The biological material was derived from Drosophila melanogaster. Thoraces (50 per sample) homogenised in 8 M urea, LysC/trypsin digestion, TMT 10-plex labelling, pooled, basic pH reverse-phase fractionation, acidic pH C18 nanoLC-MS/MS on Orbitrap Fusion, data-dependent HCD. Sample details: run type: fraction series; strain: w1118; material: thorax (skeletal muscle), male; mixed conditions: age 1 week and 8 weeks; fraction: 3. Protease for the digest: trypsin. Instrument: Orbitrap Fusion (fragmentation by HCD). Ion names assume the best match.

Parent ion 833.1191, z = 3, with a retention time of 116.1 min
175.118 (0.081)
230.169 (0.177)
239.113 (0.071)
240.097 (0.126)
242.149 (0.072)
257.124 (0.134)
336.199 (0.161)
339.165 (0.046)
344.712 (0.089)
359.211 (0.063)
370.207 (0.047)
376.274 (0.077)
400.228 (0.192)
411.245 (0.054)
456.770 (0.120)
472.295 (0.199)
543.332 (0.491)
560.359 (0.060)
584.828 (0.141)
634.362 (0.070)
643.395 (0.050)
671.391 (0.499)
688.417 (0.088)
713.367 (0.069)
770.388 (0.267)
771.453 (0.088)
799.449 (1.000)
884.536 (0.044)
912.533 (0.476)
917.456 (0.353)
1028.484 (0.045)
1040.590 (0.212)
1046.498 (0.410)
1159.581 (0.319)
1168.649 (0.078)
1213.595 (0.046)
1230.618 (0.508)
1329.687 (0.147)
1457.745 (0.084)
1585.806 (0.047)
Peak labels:
m/z 175.118: y1
m/z 411.245: y3
m/z 713.367: y6
m/z 770.388: y7
m/z 917.456: y8
m/z 1046.498: y9
m/z 1159.581: y10
m/z 1230.618: y11
m/z 1329.687: y12
m/z 1457.745: y13
m/z 1585.806: y14
m/z 359.211: b1
m/z 472.295: b2
m/z 543.332: b3
m/z 671.391: b4
m/z 799.449: b5
m/z 912.533: b6
m/z 1040.590: b7
m/z 1168.649: b8
m/z 1028.484: y9-18
m/z 1213.595: y11-17
m/z 643.395: a4
m/z 771.453: a5
m/z 884.536: a6
m/z 239.113: int(TH)
m/z 242.149: int(QI)
m/z 257.124: int(QQ)
m/z 370.207: int(QQI)
m/z 230.169: cleaved tag
Proposed peptide: [TMT6plex]-ELAQQIQQVAIEFGSNTHVR [99%]
Mods: a TMT 6/10/11-plex tag on the N-terminus; Formula: C106[13C]4H178N31[15N]O34; Calculated monoisotopic mass: 2496.3288 Da; Matched intensity: 84%; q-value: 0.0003; Species: Drosophila melanogaster; Measured neutral mass: 2496.335 Da